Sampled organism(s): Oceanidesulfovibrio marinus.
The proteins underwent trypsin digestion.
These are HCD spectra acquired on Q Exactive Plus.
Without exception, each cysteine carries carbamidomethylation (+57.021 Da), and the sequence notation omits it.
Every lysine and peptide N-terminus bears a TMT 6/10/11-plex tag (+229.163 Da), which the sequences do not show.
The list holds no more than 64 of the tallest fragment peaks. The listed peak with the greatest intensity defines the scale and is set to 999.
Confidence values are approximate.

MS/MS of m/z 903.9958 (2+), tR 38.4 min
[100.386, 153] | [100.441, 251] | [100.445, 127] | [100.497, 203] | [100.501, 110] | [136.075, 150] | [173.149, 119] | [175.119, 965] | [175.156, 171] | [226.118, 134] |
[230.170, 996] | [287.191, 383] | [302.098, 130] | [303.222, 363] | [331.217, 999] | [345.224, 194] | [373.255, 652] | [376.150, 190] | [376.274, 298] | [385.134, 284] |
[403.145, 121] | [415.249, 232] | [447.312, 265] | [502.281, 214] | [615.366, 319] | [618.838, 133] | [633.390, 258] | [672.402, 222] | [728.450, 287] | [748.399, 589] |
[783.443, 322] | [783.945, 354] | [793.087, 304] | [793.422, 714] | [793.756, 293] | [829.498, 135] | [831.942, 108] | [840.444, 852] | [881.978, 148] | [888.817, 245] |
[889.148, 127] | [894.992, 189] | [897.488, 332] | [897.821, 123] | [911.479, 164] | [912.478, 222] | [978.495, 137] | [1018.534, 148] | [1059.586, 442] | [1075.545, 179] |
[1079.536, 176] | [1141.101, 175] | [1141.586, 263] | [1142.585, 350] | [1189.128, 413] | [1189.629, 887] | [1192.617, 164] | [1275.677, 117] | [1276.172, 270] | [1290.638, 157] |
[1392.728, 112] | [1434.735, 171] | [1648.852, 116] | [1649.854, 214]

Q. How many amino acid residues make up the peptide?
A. The peptide is 14 residues long.

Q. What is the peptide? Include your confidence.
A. GQSILTTEPYDVVR (prob. 0.99)

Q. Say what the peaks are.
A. 136.075 -> immonium Y; 175.119 -> y1; 230.170 -> whole tag; 287.191 -> b1; 373.255 -> y3; 376.150 -> internal PYD; 415.249 -> b2; 502.281 -> b3; 615.366 -> b4; 728.450 -> b5; 748.399 -> y6; 829.498 -> b6; 894.992 -> p-H2O++; 978.495 -> y8; 1059.586 -> b8; 1079.536 -> y9; 1192.617 -> y10; 1392.728 -> y12; 1434.735 -> b11

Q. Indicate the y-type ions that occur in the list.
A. y1, y3, y6, y8, y9, y10 and y12.